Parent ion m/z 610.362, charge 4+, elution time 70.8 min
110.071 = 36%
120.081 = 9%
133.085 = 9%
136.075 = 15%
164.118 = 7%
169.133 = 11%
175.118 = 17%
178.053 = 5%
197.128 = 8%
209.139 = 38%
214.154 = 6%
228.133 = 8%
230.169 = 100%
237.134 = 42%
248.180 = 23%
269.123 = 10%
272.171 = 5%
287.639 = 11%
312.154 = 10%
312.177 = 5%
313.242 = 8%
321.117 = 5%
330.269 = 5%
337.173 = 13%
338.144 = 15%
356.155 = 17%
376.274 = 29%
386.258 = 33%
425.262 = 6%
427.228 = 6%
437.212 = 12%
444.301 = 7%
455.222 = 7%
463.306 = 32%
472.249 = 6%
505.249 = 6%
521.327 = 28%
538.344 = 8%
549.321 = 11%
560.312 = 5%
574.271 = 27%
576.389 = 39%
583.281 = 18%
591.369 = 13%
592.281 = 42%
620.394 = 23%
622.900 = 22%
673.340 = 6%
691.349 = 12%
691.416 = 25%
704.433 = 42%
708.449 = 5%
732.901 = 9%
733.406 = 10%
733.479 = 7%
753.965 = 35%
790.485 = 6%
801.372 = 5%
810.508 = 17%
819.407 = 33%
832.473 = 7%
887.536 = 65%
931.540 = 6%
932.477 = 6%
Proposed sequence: HVPGGGSVQIVYK(tmt)PVDLSK(tmt) (99%)
PTMs: a TMT 6/10/11-plex tag on K13 and a TMT 6/10/11-plex tag on K19
Chemical formula: C106[13C]8H186N26[15N]2O30
Calculated mass: 2437.4099 Da
Intensity explained: 74%
Bond coverage: 14 of 18
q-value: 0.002
Observed mass: 2437.419 Da
Peak assignments:
110.071 = 36% (Imm-H)
120.081 = 9% (unassigned)
133.085 = 9% (unassigned)
136.075 = 15% (Imm-Y)
164.118 = 7% (unassigned)
169.133 = 11% (internal VP-CO)
175.118 = 17% (unassigned)
178.053 = 5% (unassigned)
197.128 = 8% (internal VP)
209.139 = 38% (a(2))
214.154 = 6% (unassigned)
228.133 = 8% (internal VQ)
230.169 = 100% (whole tag)
237.134 = 42% (b(2))
248.180 = 23% (unassigned)
269.123 = 10% (internal PGGG)
272.171 = 5% (unassigned)
287.639 = 11% (b(7)-H2O(2+))
312.154 = 10% (internal PVD)
312.177 = 5% (unassigned)
313.242 = 8% (unassigned)
321.117 = 5% (unassigned)
330.269 = 5% (unassigned)
337.173 = 13% (b(8)-H2O(2+))
338.144 = 15% (unassigned)
356.155 = 17% (internal PGGGS)
376.274 = 29% (y(1))
386.258 = 33% (unassigned)
425.262 = 6% (unassigned)
427.228 = 6% (unassigned)
437.212 = 12% (unassigned)
444.301 = 7% (unassigned)
455.222 = 7% (internal PGGGSV)
463.306 = 32% (y(2))
472.249 = 6% (unassigned)
505.249 = 6% (b(6))
521.327 = 28% (internal YK(tmt))
538.344 = 8% (unassigned)
549.321 = 11% (unassigned)
560.312 = 5% (unassigned)
574.271 = 27% (b(7)-H2O)
576.389 = 39% (y(3))
583.281 = 18% (unassigned)
591.369 = 13% (unassigned)
592.281 = 42% (b(7))
620.394 = 23% (internal VYK(tmt))
622.900 = 22% (y(7)(2+))
673.340 = 6% (b(8)-H2O)
691.349 = 12% (b(8))
691.416 = 25% (y(4))
704.433 = 42% (y(8)(2+))
708.449 = 5% (unassigned)
732.901 = 9% (unassigned)
733.406 = 10% (unassigned)
733.479 = 7% (internal IVYK(tmt))
753.965 = 35% (y(9)(2+))
790.485 = 6% (y(5))
801.372 = 5% (unassigned)
810.508 = 17% (y(10)(2+))
819.407 = 33% (b(9))
832.473 = 7% (unassigned)
887.536 = 65% (y(6))
931.540 = 6% (unassigned)
932.477 = 6% (unassigned)

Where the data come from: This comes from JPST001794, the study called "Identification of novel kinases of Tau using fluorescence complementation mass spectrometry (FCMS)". Taxon: Homo sapiens. Recorded for this sample: treatment: in vitro phosphorylation by ZAP70. Digestion: trypsin.